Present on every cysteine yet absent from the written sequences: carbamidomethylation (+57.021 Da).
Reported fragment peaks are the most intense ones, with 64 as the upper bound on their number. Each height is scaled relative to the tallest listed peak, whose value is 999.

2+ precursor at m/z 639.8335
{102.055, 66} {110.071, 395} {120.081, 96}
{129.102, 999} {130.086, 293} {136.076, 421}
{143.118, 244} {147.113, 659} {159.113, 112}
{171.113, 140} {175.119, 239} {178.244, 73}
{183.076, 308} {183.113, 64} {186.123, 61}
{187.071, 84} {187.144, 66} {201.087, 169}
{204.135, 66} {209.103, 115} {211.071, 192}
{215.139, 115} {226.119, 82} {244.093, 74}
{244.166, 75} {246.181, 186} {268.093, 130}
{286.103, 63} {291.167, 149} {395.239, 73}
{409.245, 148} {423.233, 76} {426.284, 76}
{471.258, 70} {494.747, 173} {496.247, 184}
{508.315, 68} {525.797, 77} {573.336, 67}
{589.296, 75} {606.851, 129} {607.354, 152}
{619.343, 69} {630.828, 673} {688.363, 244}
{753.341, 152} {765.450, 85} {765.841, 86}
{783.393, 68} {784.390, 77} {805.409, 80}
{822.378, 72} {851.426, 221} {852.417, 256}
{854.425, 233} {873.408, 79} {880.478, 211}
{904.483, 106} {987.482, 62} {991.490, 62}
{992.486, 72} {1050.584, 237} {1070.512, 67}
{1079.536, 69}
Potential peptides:
1) (+42.01)-GEGLDKEVYVK, 85%
PTMs: acetylation on the N-terminus
Elemental formula: C57H91N13O20
Error: +1.7 ppm
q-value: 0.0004
Neutral mass: 1277.652 Da
Stretches of unproven order: G1-E2, K6-E7
Marked peaks:
m/z 102.055: immonium E
m/z 129.102: y1-18
m/z 130.086: y1-17
m/z 136.076: immonium Y
m/z 147.113: y1
m/z 201.087: a2
m/z 211.071: b2-18
m/z 246.181: y2
m/z 268.093: b3-18
m/z 286.103: b3
m/z 409.245: y3
m/z 508.315: y4
m/z 525.797: y9^2+
m/z 619.343: y5-18
m/z 630.828: prec-18^2+
m/z 753.341: b7-18
m/z 765.450: y6
m/z 852.417: b8-18
m/z 880.478: y7
m/z 1050.584: y9

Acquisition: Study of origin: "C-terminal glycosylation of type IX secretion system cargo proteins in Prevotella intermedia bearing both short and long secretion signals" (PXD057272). The biological source of the sample is Prevotella intermedia ATCC 25611 = DSM 20706. Sample conditions: strain: ATCC 25611; medium: brain-heart infusion and tryptic soy broth with hemin, vitamin K and cysteine; time: 24 h growth. Cleaved with trypsin. MS instrument: Orbitrap Fusion Lumos.